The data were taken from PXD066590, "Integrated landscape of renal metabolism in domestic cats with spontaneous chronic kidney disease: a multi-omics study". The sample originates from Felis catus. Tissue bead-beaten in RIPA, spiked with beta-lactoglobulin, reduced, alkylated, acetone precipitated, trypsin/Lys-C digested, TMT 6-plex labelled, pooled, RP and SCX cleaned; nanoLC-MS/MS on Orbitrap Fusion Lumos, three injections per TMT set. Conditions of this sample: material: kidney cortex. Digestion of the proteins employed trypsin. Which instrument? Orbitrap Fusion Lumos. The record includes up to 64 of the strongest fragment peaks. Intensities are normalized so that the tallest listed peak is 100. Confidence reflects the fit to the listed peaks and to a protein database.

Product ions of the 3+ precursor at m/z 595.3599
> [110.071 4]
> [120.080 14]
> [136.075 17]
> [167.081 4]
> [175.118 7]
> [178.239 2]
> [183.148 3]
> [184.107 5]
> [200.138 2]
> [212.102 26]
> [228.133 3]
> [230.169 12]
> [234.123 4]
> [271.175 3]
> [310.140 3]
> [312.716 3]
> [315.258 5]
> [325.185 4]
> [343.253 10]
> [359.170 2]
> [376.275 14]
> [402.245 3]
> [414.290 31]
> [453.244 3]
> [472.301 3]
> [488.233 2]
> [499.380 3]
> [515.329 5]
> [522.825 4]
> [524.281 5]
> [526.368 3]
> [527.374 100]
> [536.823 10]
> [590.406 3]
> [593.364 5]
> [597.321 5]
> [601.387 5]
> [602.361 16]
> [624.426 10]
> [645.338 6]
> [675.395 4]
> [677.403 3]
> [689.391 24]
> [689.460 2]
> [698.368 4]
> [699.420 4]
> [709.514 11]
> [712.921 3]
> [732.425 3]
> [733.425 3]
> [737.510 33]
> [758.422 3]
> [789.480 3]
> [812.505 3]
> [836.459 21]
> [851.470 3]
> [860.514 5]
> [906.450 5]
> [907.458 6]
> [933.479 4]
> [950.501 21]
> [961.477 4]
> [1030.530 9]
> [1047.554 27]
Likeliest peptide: [+229.1629]-IALPLPNFSSLNLR
P(correct): 99%
Chemical formula: C80[13C]4H139N20[15N]O21
Calculated monoisotopic mass: 1783.0559 Da
Precursor mass error: +1.1 ppm
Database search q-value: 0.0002
Protein: Vimentin (VIM, A0ABI7YXG4)
Protein positions: 411-424
Taxon: Felis catus
Observed mass: 1783.058 Da
Residues the ladder does not order: N12-L13
Peak annotations: 120.080 (Imm-F) | 175.118 (y1) | 184.107 (int. PN-CO) | 200.138 (int. LN-CO) | 212.102 (int. PN) | 228.133 (int. LN) | 230.169 (cleaved tag) | 271.175 (y2-NH3) | 315.258 (a1) | 325.185 (int. LPN) | 343.253 (b1) | 359.170 (int. PNF) | 402.245 (y3) | 414.290 (b2) | 499.380 (a3) | 515.329 (y4) | 524.281 (y9++) | 527.374 (b3) | 602.361 (y5) | 624.426 (b4) | 689.391 (y6) | 709.514 (a5) | 737.510 (b5) | 836.459 (y7) | 933.479 (y8-NH3) | 950.501 (y8) | 1030.530 (y9-NH3) | 1047.554 (y9)